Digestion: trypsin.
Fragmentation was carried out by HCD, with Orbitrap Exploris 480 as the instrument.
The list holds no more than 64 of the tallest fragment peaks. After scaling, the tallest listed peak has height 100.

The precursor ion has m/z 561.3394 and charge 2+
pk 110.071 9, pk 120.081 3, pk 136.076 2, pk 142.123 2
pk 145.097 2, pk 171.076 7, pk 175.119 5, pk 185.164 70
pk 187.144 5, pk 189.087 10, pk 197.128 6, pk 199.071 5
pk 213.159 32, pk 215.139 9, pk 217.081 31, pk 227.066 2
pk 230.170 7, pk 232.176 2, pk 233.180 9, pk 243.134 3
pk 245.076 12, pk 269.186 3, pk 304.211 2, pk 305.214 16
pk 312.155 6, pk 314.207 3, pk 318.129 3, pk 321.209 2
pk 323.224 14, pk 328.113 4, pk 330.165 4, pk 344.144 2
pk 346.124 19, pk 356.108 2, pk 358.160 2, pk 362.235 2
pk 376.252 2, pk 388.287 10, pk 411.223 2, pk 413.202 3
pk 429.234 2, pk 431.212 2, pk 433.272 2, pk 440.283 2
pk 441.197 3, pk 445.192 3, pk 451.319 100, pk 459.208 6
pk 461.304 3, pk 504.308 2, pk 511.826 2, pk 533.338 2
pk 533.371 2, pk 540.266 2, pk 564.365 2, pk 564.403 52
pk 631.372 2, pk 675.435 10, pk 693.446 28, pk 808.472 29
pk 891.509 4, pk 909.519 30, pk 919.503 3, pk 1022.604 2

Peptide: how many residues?
Residue count: 7.

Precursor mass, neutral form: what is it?
The neutral mass is 1120.664 Da, from (m/z − 1.00728) × 2.

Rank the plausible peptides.
1) VLTDELK[TMTpro] (99%)

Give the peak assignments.
  185.16 a2
  187.14 internal LT-28
  189.09 internal TD-28
  197.13 internal LT-18
  199.07 internal TD-18
  213.16 b2
  215.14 internal LT
  217.08 internal TD
  227.07 internal DE-18
  243.13 internal EL
  245.08 internal DE
  305.21 intact tag
  312.16 internal LTD-18
  314.21 b3
  328.11 internal TDE-18
  330.17 internal LTD
  346.12 internal TDE
  358.16 internal DEL
  411.22 b4-18
  429.23 b4
  451.32 y1
  459.21 internal LTDE
  540.27 b5-18
  564.40 y2
  675.44 y3-18
  693.45 y3
  808.47 y4
  891.51 y5-18
  909.52 y5
  1022.60 y6

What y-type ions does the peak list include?
y1, y2, y3, y4, y5 and y6.

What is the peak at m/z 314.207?
Identity of m/z 314.207: b3 - the first 3 residues (VLT), charge 1+.

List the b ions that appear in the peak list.
b2, b3 and b4.